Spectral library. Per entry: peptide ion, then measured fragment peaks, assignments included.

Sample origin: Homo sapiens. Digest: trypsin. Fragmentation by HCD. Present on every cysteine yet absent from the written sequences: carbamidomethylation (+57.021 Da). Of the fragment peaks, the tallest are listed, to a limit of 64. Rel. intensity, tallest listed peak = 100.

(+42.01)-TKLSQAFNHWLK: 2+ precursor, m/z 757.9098
110.072 / 6 imm. H
120.081 / 7 imm. F
126.091 / 75
126.099 / 4
129.102 / 9 y1-H2O
130.087 / 3 y1-NH3
136.076 / 11
145.540 / 3
147.113 / 7 y1
175.120 / 4
228.135 / 7
237.124 / 6
245.551 / 4
260.198 / 6 y2
272.160 / 100 b2
287.326 / 5
296.154 / 6
323.865 / 5
385.241 / 36 b3
399.177 / 5 FNH internal
400.498 / 5
446.277 / 7 y3
448.288 / 5
460.107 / 5
583.338 / 8 y4
642.339 / 6
657.307 / 7
708.733 / 8
748.918 / 6 prec-H2O++
871.393 / 8
915.482 / 22 y7
984.469 / 9
1130.566 / 45 y9
1226.650 / 7 y10-NH3
1243.658 / 42 y10
1383.663 / 7
Match probability: 0.99